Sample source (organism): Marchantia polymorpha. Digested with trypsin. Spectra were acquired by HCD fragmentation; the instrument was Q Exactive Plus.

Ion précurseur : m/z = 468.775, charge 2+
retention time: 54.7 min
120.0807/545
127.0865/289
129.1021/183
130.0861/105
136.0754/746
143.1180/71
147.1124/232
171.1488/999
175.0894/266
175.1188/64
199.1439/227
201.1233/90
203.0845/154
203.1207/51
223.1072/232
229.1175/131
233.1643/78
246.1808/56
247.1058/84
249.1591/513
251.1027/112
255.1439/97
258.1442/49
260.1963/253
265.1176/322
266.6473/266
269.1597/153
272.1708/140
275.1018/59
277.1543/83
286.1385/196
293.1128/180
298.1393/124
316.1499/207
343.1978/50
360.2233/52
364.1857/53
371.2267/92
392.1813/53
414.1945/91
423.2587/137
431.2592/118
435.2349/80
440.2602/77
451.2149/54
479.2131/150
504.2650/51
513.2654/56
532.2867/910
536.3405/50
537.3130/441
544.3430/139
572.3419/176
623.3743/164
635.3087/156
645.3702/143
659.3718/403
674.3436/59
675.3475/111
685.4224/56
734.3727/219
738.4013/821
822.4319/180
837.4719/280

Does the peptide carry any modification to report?
No reportable modification.

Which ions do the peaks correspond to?
147.1124 = y1; 260.1963 = y2; 423.2587 = y3; 536.3405 = y4; 623.3743 = y5; 738.4013 = y6; 837.4719 = y7; 199.1439 = b2; 129.1021 = y1-H2O; 130.0861 = y1-NH3; 171.1488 = a2; 298.1393 = int DSL-H2O; 316.1499 = int DSL; 364.1857 = int SLY; 479.2131 = int DSLY; 136.0754 = imm. Y

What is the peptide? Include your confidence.
VVDSLYLK, 99%

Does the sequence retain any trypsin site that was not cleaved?
It has none.

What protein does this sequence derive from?
PCI domain-containing protein (AXG93_620s1090, A0A176VSE1), residues 539 to 546 (other genes whose proteins hold it: 1).